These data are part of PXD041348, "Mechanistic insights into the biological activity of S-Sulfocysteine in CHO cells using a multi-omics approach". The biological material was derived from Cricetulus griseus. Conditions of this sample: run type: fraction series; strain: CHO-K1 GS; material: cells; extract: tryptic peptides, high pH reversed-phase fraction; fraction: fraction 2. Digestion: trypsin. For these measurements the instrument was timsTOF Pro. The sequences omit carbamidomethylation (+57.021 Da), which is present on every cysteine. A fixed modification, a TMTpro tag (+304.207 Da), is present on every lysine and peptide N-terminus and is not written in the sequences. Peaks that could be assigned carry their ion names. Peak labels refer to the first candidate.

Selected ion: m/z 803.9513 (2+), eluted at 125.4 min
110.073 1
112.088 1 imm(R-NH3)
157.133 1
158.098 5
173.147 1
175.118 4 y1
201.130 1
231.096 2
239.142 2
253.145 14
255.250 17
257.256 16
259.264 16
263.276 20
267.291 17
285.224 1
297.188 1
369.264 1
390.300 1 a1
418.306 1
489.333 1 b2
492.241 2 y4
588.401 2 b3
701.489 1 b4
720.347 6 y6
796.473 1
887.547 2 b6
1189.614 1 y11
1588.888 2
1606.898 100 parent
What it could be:
#1 IAVIADLDTESR | probable
Modified residues: only the fixed ones | Theoretical neutral mass: 1605.8898 Da | Error: -1.1 ppm | Cleavages seen: 7 of 11 | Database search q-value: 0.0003 | Source protein: Calcium activated nucleotidase 1 (Cant1, A0A8C2MGA9) | Organism: Cricetulus griseus | Measured neutral mass: 1605.888 Da | Residues the ladder does not order: A5-D6, L7-D8, T9-S11